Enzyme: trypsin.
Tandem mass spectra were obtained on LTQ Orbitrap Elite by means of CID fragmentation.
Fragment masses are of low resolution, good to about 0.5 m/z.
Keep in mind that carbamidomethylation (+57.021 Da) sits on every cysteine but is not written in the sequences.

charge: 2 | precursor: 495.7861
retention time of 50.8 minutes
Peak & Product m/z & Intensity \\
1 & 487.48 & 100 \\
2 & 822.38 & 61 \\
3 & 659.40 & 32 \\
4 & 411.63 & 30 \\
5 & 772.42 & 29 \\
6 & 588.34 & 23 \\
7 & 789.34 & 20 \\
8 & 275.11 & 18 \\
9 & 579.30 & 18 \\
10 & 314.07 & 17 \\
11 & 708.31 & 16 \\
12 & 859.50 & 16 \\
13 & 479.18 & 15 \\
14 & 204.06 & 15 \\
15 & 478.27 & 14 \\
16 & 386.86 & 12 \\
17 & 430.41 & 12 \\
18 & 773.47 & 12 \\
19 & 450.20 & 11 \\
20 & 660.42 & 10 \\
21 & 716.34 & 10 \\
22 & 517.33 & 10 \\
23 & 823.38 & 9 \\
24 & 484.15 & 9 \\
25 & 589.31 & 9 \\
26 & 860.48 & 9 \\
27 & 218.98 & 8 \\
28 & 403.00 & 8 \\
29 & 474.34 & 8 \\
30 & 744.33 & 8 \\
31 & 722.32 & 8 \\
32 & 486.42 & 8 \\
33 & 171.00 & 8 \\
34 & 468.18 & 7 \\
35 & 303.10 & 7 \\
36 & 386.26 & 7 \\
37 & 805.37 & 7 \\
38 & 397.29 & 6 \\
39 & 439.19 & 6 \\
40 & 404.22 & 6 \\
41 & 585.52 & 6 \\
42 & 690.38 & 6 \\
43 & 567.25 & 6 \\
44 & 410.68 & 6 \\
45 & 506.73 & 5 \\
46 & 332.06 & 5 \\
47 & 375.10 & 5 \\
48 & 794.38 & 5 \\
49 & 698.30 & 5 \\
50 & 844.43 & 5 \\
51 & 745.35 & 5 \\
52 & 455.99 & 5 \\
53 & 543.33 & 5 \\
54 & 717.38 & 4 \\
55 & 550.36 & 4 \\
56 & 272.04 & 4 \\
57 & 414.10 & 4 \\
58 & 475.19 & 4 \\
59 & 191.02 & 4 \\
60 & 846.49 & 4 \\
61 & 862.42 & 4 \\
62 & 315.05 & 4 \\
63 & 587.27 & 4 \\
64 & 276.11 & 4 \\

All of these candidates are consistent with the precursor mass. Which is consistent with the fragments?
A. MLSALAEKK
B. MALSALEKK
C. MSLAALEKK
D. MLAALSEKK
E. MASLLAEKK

Answer: C

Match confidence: 99%
Assigned peaks: 275.11 = y2 | 404.22 = y3 | 517.33 = y4 | 588.34 = y5 | 659.40 = y6 | 772.42 = y7 | 386.86 = y7^2+ | 859.50 = y8 | 430.41 = y8^2+ | 218.98 = b2 | 332.06 = b3 | 474.34 = b5 | 587.27 = b6 | 716.34 = b7 | 844.43 = b8 | 386.26 = y3-H2O | 314.07 = b3-H2O | 698.30 = b7-H2O | 191.02 = a2 | 589.31 = y5 isotope | 660.42 = y6 isotope | 717.38 = b7 isotope | 773.47 = y7 isotope | 860.48 = y8 isotope